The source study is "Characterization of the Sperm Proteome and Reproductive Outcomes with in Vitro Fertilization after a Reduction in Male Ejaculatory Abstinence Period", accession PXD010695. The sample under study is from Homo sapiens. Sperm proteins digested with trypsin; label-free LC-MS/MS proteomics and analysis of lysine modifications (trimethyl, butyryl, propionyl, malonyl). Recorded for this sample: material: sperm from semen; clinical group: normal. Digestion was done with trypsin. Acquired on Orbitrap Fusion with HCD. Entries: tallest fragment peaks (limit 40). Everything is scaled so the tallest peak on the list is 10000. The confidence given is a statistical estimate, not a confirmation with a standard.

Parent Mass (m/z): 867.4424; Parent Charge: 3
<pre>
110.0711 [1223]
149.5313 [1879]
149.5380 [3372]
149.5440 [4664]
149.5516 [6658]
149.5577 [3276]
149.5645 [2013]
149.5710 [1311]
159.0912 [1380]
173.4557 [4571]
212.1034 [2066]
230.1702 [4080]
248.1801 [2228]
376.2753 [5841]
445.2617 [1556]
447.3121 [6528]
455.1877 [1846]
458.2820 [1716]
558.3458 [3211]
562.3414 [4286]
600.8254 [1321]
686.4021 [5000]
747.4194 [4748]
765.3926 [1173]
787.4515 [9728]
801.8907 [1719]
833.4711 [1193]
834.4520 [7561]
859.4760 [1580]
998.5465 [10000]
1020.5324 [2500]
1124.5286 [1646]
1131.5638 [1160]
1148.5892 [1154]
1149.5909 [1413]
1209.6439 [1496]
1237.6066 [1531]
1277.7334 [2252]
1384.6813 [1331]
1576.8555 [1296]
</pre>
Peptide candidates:
  [TMT6plex]-SQIQTPNPNQDQWSGQN[Deamidated]AK[TMT6plex] - 99%
Modified residues: a TMT 6/10/11-plex tag on the N-terminus, deamidation on N17 and a TMT 6/10/11-plex tag on K19 | Formula: C105[13C]8H176N30[15N]2O38 | Calculated monoisotopic mass: 2599.3032 Da | Bonds covered: 13 of 18 | Protein: Semenogelin-2 (SEMG2, Q02383) | Protein positions: 506-524 | Measured neutral mass: 2599.305 Da | Order taken from the database: S1-Q2, P6-N7, P8-N9, Q10-D11, G15-Q16
Assignments: 159.0912 immonium W, 212.1034 int(PN), 230.1702 cleaved tag, 376.2753 y(1), 445.2617 b(2), 447.3121 y(2), 455.1877 int(PNQD), 558.3458 b(3), 562.3414 y(3), 686.4021 b(4), 747.4194 y(5), 787.4515 b(5), 801.8907 y(12)²⁺, 834.4520 y(6), 998.5465 b(7), 1020.5324 y(7), 1131.5638 y(8)-NH3, 1148.5892 y(8), 1149.5909 y(8) iso1, 1209.6439 b(9)